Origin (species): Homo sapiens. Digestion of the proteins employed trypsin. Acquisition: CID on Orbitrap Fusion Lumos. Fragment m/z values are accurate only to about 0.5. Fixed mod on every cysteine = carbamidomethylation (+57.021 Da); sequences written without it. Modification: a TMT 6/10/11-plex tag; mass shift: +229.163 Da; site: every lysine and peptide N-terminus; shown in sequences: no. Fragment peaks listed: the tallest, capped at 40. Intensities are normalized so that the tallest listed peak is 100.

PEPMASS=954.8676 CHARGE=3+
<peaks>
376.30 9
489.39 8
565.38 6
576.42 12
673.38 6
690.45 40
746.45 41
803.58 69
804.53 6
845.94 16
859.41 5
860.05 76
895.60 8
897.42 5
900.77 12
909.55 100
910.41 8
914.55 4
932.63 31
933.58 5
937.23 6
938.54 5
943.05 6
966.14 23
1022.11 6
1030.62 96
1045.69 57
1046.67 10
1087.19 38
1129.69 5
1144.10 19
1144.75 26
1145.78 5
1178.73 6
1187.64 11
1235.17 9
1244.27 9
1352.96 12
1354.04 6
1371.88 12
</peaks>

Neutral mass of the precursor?
2861.581 Da; that is (m/z − 1.00728) times 3.

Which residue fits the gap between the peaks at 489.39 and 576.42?
They sit 87.03 apart, and that matches serine (S) (residue mass 87.03).

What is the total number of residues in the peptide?
19 residues long.

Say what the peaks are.
y1 +K at 376.30, y2 +L at 489.39, y3 +S at 576.42, y4 +N at 690.45, y5 +I at 803.58, y6 +E at 932.63, y7 +L at 1045.69, y8 +V at 1144.75, y10 +NL at 1371.88, b6 at 1129.69, b6 2+ at 565.38, b9 2+ +SCD at 746.45, b11 2+ +NL at 860.05, b12 2+ +V at 909.55, b13 2+ +L at 966.14, b14 2+ +E at 1030.62, b15 2+ +I at 1087.19, b16 2+ +N at 1144.10, b17 2+ +S at 1187.64, b18 2+ +L at 1244.27, y4-NH3 at 673.38, y6-H2O at 914.55, b12-H2O 2+ at 900.77, b17-H2O 2+ at 1178.73, b18-H2O 2+ at 1235.17, y5 isotope at 804.53, y6 isotope at 933.58, y7 isotope at 1046.67, y8 isotope at 1145.78

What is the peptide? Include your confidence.
GKEENISCDNLVLEINSLK
Conf.: confident

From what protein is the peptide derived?
Translation initiation factor eIF2B subunit epsilon (EIF2B5, Q13144), residues 564 to 582.

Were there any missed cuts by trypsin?
n = 1; after K2.

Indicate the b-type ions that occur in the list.
b6, b9, b11, b12, b13, b14, b15, b16, b17 and b18.